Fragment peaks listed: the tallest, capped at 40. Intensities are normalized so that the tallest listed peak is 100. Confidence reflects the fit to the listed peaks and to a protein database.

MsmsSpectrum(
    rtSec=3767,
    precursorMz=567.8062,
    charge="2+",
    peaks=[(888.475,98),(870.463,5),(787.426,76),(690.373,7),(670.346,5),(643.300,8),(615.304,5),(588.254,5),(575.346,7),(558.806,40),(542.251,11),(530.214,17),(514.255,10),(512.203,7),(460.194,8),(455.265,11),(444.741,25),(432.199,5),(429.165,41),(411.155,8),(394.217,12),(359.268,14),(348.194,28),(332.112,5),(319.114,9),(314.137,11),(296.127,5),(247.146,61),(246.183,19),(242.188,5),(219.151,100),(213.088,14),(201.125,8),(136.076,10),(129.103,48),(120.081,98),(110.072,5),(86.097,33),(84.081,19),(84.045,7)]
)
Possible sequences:
* FVTPDTDIKV 0.99
Explained intensity: 82%; Backbone bonds with an ion: 6 of 9; Neutral mass: 1133.598 Da
Fragment assignments: 84.081 [imm(K-NH3)], 86.097 [imm(L/I)], 120.081 [imm(F)], 201.125 [internal VT], 213.088 [internal PD], 219.151 [a2], 242.188 [internal IK], 246.183 [y2], 247.146 [b2], 296.127 [internal TPD-H2O], 314.137 [internal TPD], 332.112 [internal DTD], 348.194 [b3], 359.268 [y3], 394.217 [y7++], 429.165 [internal PDTD], 444.741 [y8++], 542.251 [internal PDTDI], 558.806 [p-H2O++], 575.346 [y5], 670.346 [internal PDTDIK], 690.373 [y6], 787.426 [y7], 870.463 [y8-H2O], 888.475 [y8]

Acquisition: Sample species: Homo sapiens. Peptides analyzed as is, no protease digest. For these measurements the instrument was Orbitrap Fusion and fragmentation was done by HCD.